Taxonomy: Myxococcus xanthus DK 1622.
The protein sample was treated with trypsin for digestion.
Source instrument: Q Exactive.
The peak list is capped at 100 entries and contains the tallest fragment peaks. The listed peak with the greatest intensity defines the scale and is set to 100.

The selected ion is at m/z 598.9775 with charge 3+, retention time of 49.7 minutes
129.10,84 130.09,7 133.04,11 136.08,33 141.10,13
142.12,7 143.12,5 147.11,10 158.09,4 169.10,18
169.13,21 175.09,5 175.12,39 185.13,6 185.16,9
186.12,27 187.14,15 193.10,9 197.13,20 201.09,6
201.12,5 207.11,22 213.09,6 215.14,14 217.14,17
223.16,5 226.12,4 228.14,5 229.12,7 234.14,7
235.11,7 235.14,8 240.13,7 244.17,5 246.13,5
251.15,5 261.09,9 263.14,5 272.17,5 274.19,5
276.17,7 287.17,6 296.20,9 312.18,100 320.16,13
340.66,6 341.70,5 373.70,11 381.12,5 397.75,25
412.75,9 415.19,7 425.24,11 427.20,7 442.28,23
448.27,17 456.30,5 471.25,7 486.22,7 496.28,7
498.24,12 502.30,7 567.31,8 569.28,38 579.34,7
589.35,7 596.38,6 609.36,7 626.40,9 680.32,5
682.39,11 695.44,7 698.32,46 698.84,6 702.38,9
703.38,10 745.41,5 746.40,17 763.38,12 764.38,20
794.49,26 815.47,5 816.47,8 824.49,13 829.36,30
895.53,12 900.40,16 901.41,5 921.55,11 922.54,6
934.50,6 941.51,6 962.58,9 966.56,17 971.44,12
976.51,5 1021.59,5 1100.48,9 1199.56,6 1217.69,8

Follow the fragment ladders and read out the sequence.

Converting the precursor at m/z 598.9775 (3+) to neutral mass gives 1793.911 Da.

The y series is read from the C-terminus and starts from water plus a proton (19.018):
y1 175.12: +156.10 = R
y2 312.18: +137.06 = H
y3 427.20: +115.02 = D
y4 498.24: +71.04 = A
y5 569.28: +71.04 = A
y6 698.32: +129.04 = E
y7 829.36: +131.04 = M
y8 900.40: +71.04 = A
y9 971.44: +71.04 = A
y10 1100.48: +129.04 = E
y11 1199.56: +99.08 = V
Difference between MH+ and the last y ion: 595.36 = a gap that this step does not resolve

b series, N-terminal residue first, counted from a proton (1.007):
b2 215.14: +214.13 = a gap (could be L/I + T, in either order)
b? 596.38: +381.24 = a gap that this step does not resolve
b? 695.44: +99.06 = V
b? 824.49: +129.05 = E
b? 895.53: +71.04 = A
b? 966.56: +71.03 = A

Combined: <214.13><381.24>VEAAMEAADHR. These steps give only the mass of each gap.

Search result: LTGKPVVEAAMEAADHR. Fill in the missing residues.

The gap of 214.13 is LT, calculated 214.132.
The gap of 381.24 is GKPV, calculated 381.238.
Whole peptide: calculated 1793.909 Da, measured 1793.911.

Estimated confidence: 0.99
Annotation: [(158.09, "y1-NH3"), (175.12, "y1"), (187.14, "a2"), (197.13, "b2-H2O"), (215.14, "b2"), (244.17, "a3"), (287.17, "TGK internal"), (296.20, "PVV internal"), (312.18, "y2"), (340.66, "y6-H2O++"), (412.75, "b8++"), (415.19, "y7++"), (425.24, "PVVE internal"), (427.20, "y3"), (448.27, "b9++"), (486.22, "y9++"), (496.28, "PVVEA internal"), (498.24, "y4"), (567.31, "PVVEAA internal"), (569.28, "y5"), (596.38, "b6"), (680.32, "y6-H2O"), (695.44, "b7"), (698.32, "y6"), (824.49, "b8"), (829.36, "y7"), (895.53, "b9"), (900.40, "y8"), (966.56, "b10"), (971.44, "y9"), (1100.48, "y10"), (1199.56, "y11")]
Likely also present: VLQTHPVLDTLHPGLR (3+), giving y4 442.28, y5 579.34, y9 1021.59, b11 1217.69